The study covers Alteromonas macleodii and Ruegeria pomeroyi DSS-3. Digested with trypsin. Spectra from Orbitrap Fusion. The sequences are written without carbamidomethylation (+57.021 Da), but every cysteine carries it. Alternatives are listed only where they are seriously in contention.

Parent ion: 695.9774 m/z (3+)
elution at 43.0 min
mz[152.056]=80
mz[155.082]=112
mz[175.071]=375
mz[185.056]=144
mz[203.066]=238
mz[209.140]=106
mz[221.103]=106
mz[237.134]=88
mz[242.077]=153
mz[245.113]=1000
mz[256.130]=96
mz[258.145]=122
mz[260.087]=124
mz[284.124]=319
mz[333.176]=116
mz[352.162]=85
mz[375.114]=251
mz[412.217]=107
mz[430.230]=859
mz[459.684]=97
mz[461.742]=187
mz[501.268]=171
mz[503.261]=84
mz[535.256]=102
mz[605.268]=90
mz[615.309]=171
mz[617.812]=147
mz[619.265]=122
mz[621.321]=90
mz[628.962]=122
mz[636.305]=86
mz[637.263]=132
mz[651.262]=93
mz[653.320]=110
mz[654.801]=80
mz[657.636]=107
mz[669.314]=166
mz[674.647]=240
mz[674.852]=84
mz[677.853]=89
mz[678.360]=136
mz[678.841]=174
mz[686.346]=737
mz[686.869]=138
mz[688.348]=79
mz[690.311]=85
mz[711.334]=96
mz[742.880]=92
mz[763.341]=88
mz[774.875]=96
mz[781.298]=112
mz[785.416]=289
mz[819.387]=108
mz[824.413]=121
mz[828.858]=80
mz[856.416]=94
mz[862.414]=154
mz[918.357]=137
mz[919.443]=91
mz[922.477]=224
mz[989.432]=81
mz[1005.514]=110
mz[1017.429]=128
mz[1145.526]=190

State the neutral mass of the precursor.
It is 2084.910 Da, since (m/z − 1.00728) × 3 gives that value.

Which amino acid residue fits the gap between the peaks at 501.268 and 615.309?
Gap: 114.041 | Match: asparagine (N) | Residue mass: 114.043

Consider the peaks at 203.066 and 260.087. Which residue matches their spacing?
The spacing comes out at 57.021. That corresponds to glycine (G), residue mass 57.021.

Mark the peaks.
333.176	y3
430.230	y4
501.268	y5
615.309	y6
686.346	y7
785.416	y8
922.477	y9
461.742	y9^2+
535.256	y10^2+
653.320	y12^2+
774.875	y14^2+
856.416	y15^2+
657.636	y18^3+
203.066	b2
260.087	b3
375.114	b4
781.298	b7
918.357	b8
459.684	b8^2+
1017.429	b9
651.262	b11^2+
828.858	b15^2+
258.145	y2-H2O
412.217	y4-H2O
669.314	y7-NH3
1005.514	y10-CH4SO
503.261	y10-CH4SO^2+
621.321	y12-CH4SO^2+
742.880	y14-CH4SO^2+
824.413	y15-CH4SO^2+
185.056	b2-H2O
242.077	b3-H2O
175.071	a2
989.432	a9
674.647	p-CH4SO^3+
690.311	p-NH3^3+
155.082	int(PG)
209.140	int(HV-CO)
237.134	int(HV)
284.124	int(PGE)
352.162	int(DHV)

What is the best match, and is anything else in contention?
{"DSGDYKDHVM[+15.9949]HVANAPGEK": 0.90}